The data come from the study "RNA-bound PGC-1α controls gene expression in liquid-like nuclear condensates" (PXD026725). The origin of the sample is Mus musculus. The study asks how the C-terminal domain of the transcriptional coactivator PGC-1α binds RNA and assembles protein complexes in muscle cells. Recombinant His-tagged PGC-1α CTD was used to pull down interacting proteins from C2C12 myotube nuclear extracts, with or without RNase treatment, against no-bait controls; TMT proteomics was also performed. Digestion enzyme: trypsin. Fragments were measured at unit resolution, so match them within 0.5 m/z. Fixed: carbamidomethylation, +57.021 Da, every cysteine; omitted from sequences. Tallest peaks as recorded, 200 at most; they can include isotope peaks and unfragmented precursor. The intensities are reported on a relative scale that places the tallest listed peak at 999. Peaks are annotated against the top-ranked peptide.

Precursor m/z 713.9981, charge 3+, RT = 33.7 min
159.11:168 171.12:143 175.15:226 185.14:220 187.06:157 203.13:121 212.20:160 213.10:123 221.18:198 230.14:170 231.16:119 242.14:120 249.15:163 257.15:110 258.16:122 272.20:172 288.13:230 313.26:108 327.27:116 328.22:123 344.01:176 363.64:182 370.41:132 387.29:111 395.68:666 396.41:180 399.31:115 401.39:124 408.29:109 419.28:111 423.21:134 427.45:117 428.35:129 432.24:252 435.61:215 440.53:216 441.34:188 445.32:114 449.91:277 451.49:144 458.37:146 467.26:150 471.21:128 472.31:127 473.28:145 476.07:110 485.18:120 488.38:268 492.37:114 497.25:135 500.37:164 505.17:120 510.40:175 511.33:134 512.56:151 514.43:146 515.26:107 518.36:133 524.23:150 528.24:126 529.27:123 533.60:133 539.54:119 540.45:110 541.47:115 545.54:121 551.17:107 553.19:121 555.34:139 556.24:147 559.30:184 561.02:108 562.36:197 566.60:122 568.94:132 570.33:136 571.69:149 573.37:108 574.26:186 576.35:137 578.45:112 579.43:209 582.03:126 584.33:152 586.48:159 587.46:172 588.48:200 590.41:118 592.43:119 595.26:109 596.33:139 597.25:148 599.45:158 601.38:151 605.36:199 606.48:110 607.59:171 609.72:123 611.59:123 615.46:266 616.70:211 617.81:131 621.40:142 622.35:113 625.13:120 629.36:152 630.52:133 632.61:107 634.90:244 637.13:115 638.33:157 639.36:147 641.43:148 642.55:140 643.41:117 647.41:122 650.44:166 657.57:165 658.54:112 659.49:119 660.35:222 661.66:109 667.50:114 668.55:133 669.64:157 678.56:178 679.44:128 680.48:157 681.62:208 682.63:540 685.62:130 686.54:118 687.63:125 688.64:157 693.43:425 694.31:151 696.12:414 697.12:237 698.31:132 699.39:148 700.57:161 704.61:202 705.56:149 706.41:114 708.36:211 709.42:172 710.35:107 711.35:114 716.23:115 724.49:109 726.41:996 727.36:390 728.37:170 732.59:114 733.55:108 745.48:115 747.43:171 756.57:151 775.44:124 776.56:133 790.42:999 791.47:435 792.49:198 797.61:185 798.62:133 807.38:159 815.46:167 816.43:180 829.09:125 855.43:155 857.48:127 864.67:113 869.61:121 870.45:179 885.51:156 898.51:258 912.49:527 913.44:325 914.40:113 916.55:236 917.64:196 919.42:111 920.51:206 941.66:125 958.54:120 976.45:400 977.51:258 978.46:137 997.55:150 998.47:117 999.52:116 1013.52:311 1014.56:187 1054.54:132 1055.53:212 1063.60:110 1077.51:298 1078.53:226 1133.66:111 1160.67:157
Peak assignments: 175.15 [y1 +R], 272.20 [y2 +P], 432.24 [y3 +C], 693.43 [y5 +NM[+15.9949]], 790.42 [y6 +P], 395.68 [y6^2+], 919.42 [y7 +E], 976.45 [y8 +G], 1077.51 [y9 +T], 242.14 [b3 +GPS], 528.24 [b6 +KAS], 615.46 [b7 +S], 815.46 [b9 +VT], 916.55 [b10 +T], 1063.60 [b11 +F], 694.31 [y5 isotope], 791.47 [y6 isotope], 977.51 [y8 isotope], 1078.53 [y9 isotope]
Ranked matches:
1. GPSKASSVTTFTGEPNM[+15.9949]CPR, probability 0.99
Modifications: oxidation on M17; Theoretical neutral mass: 2138.9725 Da; Matched intensity: 16%; Bonds covered: 13 of 19; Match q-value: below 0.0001; Protein match: Cysteine-rich protein 2 (Crip2, Q9DCT8); Position in protein: 109-128; Precursor neutral mass: 2138.972 Da; Residues whose order the peaks leave open: G1-S3, K4-S6, V8-T9, N16-M17